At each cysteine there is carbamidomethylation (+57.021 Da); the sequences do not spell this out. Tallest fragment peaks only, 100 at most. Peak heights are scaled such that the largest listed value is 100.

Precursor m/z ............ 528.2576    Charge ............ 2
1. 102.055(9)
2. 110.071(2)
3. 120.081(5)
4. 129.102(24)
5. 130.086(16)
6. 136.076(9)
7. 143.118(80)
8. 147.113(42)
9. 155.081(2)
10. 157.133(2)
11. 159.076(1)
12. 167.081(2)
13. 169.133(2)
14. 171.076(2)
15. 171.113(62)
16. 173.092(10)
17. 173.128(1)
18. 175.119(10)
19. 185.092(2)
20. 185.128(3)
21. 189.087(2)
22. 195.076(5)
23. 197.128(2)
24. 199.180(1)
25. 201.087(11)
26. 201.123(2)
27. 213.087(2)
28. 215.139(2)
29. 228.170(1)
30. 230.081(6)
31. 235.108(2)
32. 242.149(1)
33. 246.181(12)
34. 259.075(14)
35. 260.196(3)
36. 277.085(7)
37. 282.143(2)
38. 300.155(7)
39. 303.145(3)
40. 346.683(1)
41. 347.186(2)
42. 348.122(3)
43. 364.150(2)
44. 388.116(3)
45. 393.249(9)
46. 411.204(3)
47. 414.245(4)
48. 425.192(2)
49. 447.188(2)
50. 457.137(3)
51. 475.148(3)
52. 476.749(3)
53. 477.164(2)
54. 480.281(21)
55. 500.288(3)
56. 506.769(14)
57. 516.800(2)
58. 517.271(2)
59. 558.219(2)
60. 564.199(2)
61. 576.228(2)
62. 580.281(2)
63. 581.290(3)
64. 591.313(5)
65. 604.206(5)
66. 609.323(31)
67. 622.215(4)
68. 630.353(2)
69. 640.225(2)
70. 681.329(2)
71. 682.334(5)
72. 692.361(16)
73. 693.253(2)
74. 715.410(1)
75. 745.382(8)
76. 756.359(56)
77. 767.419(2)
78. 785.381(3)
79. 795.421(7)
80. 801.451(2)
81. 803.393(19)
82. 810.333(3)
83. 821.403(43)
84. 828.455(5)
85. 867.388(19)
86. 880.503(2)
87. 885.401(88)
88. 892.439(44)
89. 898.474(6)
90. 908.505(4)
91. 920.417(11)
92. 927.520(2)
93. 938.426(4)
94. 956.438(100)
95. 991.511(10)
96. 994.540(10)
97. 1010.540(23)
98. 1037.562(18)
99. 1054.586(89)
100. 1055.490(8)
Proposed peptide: VAEM[Oxidation]RMFR
How sure: 65%
Observed mass: 1054.501 Da
Annotated peaks: 175.119 [y1]; 609.323 [y4]; 756.359 [y5]; 885.401 [y6]; 956.438 [y7]; 171.113 [b2]; 300.155 [b3]; 447.188 [b4]; 591.313 [y4-H2O]; 692.361 [y5-CH4SO]; 821.403 [y6-CH4SO]; 867.388 [y6-H2O]; 892.439 [y7-CH4SO]; 938.426 [y7-H2O]; 282.143 [b3-H2O]; 143.118 [a2]; 173.092 [internal AE-CO]; 201.087 [internal AE]; 259.075 [internal EM[Oxidation]-H2O]; 277.085 [internal EM[Oxidation]]; 348.122 [internal AEM[Oxidation]]; 102.055 [imm E]; 120.081 [imm F]

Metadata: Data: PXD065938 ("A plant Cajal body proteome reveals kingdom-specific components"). The sample material stems from Nicotiana benthamiana. Sample details: material: leaf nuclear fractions and isolated Cajal bodies; extract: fluorescence-activated sorted nuclei and particles, crosslink reversed; method: label-free, Orbitrap Exploris 480, top20 HCD; pooled peak list. The digest was prepared with trypsin. The software merged each recognised isotope cluster into one peak at charge 1.